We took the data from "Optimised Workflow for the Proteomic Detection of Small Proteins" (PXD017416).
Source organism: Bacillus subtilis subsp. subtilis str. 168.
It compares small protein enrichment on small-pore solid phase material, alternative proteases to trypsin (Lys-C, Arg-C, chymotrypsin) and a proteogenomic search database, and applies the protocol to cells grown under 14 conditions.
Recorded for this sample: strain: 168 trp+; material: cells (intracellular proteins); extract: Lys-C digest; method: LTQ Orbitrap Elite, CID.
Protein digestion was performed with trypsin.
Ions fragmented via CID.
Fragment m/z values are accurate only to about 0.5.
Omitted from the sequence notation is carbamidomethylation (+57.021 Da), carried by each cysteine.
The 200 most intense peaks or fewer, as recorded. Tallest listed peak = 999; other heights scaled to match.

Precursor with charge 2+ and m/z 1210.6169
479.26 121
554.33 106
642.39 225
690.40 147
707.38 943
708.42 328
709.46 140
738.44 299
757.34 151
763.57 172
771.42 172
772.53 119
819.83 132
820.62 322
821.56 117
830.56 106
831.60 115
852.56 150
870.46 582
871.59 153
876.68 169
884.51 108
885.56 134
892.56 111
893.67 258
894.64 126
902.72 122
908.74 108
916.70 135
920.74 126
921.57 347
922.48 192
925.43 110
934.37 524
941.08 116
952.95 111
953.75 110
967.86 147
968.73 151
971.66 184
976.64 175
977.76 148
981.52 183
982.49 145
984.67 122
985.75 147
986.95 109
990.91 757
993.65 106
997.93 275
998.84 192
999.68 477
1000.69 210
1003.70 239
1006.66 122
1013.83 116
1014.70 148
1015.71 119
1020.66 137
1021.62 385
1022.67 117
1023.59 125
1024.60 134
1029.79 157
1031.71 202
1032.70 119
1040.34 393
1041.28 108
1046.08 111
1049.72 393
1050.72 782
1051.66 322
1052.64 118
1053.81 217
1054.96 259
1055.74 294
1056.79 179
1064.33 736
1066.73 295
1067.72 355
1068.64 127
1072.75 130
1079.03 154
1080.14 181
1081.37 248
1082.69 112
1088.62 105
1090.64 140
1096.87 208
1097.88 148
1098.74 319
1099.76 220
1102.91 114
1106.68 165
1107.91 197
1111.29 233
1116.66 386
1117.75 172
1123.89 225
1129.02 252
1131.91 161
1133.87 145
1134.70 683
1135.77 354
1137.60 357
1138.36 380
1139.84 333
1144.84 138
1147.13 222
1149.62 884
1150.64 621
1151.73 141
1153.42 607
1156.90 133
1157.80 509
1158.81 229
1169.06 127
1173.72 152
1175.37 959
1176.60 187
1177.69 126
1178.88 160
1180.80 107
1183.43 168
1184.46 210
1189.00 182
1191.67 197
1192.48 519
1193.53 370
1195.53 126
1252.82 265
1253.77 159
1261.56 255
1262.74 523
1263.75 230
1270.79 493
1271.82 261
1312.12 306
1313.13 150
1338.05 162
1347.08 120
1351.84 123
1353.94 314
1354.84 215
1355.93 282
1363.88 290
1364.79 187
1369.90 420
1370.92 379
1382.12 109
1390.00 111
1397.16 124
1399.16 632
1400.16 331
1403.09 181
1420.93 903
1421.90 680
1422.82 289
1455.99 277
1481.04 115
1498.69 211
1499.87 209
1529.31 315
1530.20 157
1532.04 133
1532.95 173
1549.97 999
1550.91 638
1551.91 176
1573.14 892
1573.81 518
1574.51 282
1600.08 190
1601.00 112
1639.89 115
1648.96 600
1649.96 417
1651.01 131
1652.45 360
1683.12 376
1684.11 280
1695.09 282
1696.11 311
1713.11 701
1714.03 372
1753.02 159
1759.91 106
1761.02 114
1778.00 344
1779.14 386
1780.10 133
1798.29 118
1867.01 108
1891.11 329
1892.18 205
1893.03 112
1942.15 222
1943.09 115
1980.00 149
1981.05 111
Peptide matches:
  AKDDVIEVEGTIVETLPN(+0.98)AMFK (confidence 55%)
  AKDDVIEVEGTIVETLPNAMFK isolated at M+1 (confidence 15%)
  something else (confidence 30%)
A deamidated peptide is hard to tell from a heavier isotope of the unmodified one.
Fragment assignments (top candidate): 642.39 -> b(6); 771.42 -> b(7); 852.56 -> b(8)-H2O; 870.46 -> b(8); 871.59 -> b(8) isotope; 971.66 -> a(9); 999.68 -> b(9); 1000.69 -> b(9) isotope; 1064.33 -> b(20) 2+; 1157.80 -> b(11); 1158.81 -> b(11) isotope; 1175.37 -> y(21) 2+; 1252.82 -> b(12)-H2O; 1270.79 -> b(12); 1271.82 -> b(12) isotope; 1351.84 -> b(13)-H2O; 1369.90 -> b(13); 1370.92 -> b(13) isotope; 1421.90 -> y(13); 1422.82 -> y(13) isotope; 1550.91 -> y(14); 1551.91 -> y(14) isotope; 1600.08 -> b(15); 1601.00 -> b(15) isotope; 1649.96 -> y(15); 1651.01 -> y(15) isotope; 1695.09 -> b(16)-H2O; 1696.11 -> b(16)-H2O isotope; 1713.11 -> b(16); 1714.03 -> b(16) isotope